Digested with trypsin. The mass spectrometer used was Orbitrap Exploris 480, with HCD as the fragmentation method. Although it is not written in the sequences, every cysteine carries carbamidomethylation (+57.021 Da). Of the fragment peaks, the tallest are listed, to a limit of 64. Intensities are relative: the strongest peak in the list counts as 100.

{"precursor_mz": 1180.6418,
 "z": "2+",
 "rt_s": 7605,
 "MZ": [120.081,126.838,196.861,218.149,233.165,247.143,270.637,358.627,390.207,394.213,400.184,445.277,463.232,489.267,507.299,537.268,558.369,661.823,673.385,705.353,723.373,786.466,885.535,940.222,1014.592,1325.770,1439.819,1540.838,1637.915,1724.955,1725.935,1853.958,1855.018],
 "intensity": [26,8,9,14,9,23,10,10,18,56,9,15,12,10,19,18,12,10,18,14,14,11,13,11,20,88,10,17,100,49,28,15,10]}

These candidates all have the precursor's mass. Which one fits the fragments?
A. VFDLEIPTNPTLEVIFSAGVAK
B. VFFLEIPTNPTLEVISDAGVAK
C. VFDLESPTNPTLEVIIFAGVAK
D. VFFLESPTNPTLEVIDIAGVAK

VFFLESPTNPTLEVIDIAGVAK, choice D. Matched b and y fragment ions: 3 for A, 7 for B, 3 for C and 17 for D.

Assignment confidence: 0.99
Ion assignments:
Imm-F	120.081
y2	218.149
b2	247.143
b3	394.213
int SPTN	400.184
y5	445.277
b4	507.299
int FFLE	537.268
y6	558.369
y7	673.385
b6-H2O	705.353
b6	723.373
y8	786.466
y9	885.535
y10	1014.592
y13	1325.770
y14	1439.819
y15	1540.838
y16	1637.915
y17	1724.955
y18	1853.958